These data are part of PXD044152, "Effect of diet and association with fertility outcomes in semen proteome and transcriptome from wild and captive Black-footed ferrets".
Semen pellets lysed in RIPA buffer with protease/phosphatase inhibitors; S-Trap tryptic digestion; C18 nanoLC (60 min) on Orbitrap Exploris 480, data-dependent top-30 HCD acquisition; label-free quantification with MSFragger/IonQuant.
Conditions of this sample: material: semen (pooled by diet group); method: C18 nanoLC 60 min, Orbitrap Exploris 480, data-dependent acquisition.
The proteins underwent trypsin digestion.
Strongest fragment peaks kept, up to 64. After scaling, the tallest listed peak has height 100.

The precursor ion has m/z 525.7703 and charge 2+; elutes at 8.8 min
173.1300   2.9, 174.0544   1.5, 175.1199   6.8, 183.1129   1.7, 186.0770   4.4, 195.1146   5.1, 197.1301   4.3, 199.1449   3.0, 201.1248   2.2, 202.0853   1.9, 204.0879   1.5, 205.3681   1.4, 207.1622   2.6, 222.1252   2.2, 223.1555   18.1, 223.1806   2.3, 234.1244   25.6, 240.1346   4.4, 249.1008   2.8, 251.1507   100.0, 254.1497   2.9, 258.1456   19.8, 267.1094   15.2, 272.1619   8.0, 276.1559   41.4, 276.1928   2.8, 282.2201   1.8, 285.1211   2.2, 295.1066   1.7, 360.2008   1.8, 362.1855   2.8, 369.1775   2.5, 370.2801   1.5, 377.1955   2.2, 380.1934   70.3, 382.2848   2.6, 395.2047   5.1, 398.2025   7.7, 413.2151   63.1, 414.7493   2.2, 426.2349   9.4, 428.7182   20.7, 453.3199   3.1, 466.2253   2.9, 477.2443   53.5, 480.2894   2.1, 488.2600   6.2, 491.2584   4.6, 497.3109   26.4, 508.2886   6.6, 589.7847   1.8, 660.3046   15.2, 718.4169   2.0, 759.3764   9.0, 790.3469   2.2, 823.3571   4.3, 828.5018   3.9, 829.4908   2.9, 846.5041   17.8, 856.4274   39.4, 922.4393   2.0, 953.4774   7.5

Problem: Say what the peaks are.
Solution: y1 175.1199, y4 360.2008, y5 488.2600, y7 660.3046, y8 759.3764, y8^2 380.1934, y9 856.4274, y9^2 428.7182, y10 953.4774, y10^2 477.2443, b2 195.1146, int. PVG 254.1497, int. PVGD 369.1775

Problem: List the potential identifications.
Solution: PPPVGDQAGGR
Confidence in the match: 99%
Other possibilities: none found

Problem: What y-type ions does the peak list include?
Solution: y1, y4, y5, y7, y8, y9 and y10.

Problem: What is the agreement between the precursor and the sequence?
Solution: Calc. m/z 525.7700, error +0.6 ppm.